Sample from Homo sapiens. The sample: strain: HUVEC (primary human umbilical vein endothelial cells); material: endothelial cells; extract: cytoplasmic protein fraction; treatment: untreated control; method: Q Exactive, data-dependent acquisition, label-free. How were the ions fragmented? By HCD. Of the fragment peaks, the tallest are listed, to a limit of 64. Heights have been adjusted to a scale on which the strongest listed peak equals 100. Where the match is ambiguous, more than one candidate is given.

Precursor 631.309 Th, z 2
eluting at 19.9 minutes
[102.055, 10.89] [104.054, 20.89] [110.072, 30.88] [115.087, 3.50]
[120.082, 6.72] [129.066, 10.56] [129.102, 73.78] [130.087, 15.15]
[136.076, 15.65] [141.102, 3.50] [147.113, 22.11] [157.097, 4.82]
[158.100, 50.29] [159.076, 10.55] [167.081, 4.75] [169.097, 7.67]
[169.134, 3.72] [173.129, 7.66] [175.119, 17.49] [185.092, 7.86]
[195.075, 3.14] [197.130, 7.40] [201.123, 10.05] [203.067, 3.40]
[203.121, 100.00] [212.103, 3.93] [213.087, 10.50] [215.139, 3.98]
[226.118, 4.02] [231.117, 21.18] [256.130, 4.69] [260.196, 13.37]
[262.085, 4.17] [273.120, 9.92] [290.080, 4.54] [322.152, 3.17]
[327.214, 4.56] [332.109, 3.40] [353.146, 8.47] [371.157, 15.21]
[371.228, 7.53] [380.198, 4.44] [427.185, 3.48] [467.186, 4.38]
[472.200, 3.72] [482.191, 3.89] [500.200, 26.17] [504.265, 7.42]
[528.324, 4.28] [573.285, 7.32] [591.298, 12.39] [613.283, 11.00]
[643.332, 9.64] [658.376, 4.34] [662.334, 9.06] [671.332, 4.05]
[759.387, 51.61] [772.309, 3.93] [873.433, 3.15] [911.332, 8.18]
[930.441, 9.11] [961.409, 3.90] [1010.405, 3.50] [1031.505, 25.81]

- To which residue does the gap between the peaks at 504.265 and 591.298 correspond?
  Taking the difference yields 87.033, in agreement with serine (S), residue mass 87.032.

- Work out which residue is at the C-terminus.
  K = lysine.

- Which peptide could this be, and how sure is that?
  MVTGNPASDEIK (confidence 0.99)

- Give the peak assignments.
  * 102.06 = imm E
* 104.05 = imm M
* 129.10 = y(1)-18
* 130.09 = y(1)-17
* 141.10 = int. PA-28
* 147.11 = y(1)
* 159.08 = int. TG
* 169.10 = int. PA
* 173.13 = int. VT-28
* 201.12 = int. VT
* 203.07 = int. SD
* 203.12 = a(2)
* 212.10 = int. NP
* 231.12 = b(2)
* 256.13 = int. PAS
* 260.20 = y(2)
* 273.12 = int. TGN
* 332.11 = int. SDE
* 371.16 = int. PASD
* 371.23 = y(3)-18
* 380.20 = y(7)^2+
* 500.20 = int. PASDE
* 504.27 = y(4)
* 573.29 = y(5)-18
* 591.30 = y(5)
* 613.28 = int. PASDEI
* 662.33 = y(6)
* 759.39 = y(7)
* 873.43 = y(8)
* 930.44 = y(9)
* 1031.51 = y(10)

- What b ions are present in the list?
  b2.

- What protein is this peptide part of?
  von Willebrand factor (VWF, P04275), residues 1606 to 1617.